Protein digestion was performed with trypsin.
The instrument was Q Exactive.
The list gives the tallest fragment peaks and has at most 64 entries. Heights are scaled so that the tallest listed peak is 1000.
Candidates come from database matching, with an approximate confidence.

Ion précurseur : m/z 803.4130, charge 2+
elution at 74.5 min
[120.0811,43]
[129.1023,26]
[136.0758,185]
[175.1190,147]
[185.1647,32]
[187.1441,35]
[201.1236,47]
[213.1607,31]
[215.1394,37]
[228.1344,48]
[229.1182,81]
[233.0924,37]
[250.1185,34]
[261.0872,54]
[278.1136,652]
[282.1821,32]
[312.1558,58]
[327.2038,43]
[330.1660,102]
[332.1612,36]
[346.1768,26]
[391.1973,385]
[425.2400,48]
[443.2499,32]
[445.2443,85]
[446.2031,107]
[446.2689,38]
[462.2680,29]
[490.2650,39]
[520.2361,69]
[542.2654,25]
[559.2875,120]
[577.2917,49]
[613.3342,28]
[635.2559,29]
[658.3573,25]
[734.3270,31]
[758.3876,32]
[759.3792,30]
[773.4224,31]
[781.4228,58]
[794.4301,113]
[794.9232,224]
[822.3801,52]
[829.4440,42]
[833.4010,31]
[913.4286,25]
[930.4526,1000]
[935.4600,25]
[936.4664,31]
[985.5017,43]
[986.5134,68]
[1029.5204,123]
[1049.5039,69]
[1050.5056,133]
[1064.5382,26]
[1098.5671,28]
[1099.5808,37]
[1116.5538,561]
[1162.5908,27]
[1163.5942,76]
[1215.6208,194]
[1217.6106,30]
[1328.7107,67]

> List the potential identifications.
YNLVSVPVVDESER (prob. 90%)

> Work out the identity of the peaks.
imm(Y): 136.08
y1: 175.12
int LV-CO: 185.16
int LV: 213.16
int NL: 228.13
a2: 250.12
b2-NH3: 261.09
b2: 278.11
int NLV: 327.20
b3: 391.20
a4: 462.27
b4: 490.27
y4: 520.24
b5-H2O: 559.29
b6-H2O: 658.36
y6: 734.33
b7: 773.42
y7: 833.40
y8-NH3: 913.43
y8: 930.45
y9: 1029.52
y10: 1116.55
b11: 1215.62
y12: 1328.71

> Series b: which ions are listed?
b2, b3, b4, b7 and b11.

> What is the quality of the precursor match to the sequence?
The expected m/z is 803.4096, making the error +4.3 ppm.

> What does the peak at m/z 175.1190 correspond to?
Peak at m/z 175.1190, assigned y1: the last residue (R), charge 1+.

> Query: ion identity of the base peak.
m/z: 930.4526 | Ion: y8 | Description: the last 8 residues (PVVDESER), charge 1+